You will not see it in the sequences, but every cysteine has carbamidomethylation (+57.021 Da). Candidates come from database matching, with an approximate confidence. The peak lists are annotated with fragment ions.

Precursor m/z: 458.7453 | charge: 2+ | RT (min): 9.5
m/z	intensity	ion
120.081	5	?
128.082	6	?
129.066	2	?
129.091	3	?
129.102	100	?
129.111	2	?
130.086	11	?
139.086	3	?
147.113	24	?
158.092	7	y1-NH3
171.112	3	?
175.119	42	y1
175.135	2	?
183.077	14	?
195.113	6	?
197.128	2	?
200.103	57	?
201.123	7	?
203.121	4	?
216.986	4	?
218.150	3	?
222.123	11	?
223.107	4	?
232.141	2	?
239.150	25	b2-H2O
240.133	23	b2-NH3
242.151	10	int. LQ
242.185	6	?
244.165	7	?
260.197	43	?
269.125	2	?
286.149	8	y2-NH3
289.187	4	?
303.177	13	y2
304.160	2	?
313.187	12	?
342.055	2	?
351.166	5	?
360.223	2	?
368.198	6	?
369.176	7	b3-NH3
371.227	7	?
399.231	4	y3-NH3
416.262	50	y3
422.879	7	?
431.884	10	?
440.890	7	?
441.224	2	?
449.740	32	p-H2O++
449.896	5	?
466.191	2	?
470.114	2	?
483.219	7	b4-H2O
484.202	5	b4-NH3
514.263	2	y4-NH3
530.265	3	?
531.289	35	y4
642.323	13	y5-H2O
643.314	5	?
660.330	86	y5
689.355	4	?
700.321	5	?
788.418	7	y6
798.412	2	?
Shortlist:
#1 QKEDLQR 99%
PTMs: none
Calculated mass: 915.4774 Da
Error: -1.5 ppm
Matched intensity: 47%
Cleavages seen: 6 of 6
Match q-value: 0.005

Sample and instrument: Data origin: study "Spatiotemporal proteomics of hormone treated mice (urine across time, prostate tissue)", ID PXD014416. The sample comes from Mus musculus. Proteolytic enzyme: trypsin. Instrument = Q Exactive; fragmentation = HCD.